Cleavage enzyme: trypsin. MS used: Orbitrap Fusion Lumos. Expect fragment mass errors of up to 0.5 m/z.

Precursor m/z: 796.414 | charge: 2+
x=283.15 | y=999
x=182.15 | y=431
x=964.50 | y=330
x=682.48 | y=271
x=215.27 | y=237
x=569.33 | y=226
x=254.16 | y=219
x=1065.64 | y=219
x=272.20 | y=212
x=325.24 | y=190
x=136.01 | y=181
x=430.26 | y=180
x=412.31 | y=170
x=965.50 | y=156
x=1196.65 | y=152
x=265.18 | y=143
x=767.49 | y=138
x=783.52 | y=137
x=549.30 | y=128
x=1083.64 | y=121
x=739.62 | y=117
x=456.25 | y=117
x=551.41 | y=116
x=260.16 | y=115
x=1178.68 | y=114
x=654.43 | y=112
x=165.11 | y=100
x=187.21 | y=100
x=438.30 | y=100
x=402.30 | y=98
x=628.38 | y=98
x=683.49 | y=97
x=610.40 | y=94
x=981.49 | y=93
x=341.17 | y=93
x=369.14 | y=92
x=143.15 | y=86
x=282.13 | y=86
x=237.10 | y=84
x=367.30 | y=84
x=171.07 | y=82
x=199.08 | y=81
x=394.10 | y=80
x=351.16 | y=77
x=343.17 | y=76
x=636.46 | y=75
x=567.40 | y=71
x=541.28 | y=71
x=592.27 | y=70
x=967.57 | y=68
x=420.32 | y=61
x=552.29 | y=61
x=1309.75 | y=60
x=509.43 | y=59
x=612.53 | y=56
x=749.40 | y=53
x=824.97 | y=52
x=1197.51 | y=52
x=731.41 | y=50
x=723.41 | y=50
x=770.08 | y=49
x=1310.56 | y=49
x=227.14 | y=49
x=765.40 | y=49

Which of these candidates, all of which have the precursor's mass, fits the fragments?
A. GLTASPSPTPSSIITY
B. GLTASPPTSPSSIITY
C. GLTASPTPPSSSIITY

Selected: C, GLTASPTPPSSSIITY. Series b and y, matched ions: 12 for A, 12 for B and 15 for C.

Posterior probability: 0.99
Assigned peaks: 136.01 is Y immonium; 143.15 is a(2); 165.11 is y(1)-NH3; 171.07 is b(2); 182.15 is y(1); 254.16 is b(3)-H2O; 265.18 is y(2)-H2O; 272.20 is b(3); 283.15 is y(2); 325.24 is b(4)-H2O; 343.17 is b(4); 402.30 is a(5); 412.31 is b(5)-H2O; 430.26 is b(5); 610.40 is b(7)-H2O; 628.38 is b(7); 964.50 is y(9); 965.50 is y(9) 13C; 1065.64 is y(10); 1083.64 is b(12); 1178.68 is b(13)-H2O; 1196.65 is b(13); 1197.51 is b(13) 13C; 1309.75 is b(14); 1310.56 is b(14) 13C